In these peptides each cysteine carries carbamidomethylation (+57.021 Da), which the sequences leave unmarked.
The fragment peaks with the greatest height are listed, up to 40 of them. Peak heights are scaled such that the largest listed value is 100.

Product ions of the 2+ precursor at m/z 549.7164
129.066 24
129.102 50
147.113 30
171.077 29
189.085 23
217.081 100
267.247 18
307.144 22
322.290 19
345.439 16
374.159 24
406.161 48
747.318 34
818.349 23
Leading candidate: TDAPM[+15.9949]MECK (75%); alternatively TDAPMM[+15.9949]ECK (25%)
Localization is not certain.
Organism: Cupriavidus metallidurans; Observed mass: 1097.418 Da
Fragment matches under the best match:
y1: 147.113
y2: 307.144
y6++: 406.161
b2: 217.081
y1-H2O: 129.102
y6-CH4SO: 747.318
y6-CH4SO++: 374.159
y7-CH4SO: 818.349
a2: 189.085

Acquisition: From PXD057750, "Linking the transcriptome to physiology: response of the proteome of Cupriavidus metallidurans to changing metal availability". Taxonomy: Cupriavidus metallidurans CH34. Sample details: medium: Tris-buffered mineral salt medium with sodium gluconate. Protein digestion was performed with trypsin. Instrument: Orbitrap Exploris 480; fragmentation: HCD.